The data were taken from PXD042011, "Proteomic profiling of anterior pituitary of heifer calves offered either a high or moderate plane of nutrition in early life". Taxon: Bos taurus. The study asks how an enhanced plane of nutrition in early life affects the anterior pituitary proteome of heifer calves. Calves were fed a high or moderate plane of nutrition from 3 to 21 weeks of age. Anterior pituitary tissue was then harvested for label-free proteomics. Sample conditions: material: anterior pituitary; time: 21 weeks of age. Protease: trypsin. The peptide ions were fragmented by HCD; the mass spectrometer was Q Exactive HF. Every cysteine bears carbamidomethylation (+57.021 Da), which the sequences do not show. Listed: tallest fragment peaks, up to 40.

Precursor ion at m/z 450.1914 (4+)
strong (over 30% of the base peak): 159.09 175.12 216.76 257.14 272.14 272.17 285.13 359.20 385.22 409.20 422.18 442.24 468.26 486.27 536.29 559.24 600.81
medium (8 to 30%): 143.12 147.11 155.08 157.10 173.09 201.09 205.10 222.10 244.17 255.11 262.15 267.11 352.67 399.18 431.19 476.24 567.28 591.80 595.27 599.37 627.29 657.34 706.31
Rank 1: DRHWHEACFHCSR (high, 99%)
Mods: only the fixed ones
Molecular formula: C75H104N28O21S2
Precursor error: -0.4 ppm
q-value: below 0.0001
Species: Bos taurus
Order taken from the database: D1-R2, H5-E6, A7-C8
Ions assigned: 175.12 (y1) | 262.15 (y2) | 422.18 (y3) | 559.24 (y4) | 706.31 (y5) | 272.14 (b2) | 409.20 (b3) | 205.10 (b3++) | 595.27 (b4) | 431.19 (b6++) | 255.11 (b2-NH3) | 567.28 (a4) | 159.09 (imm W)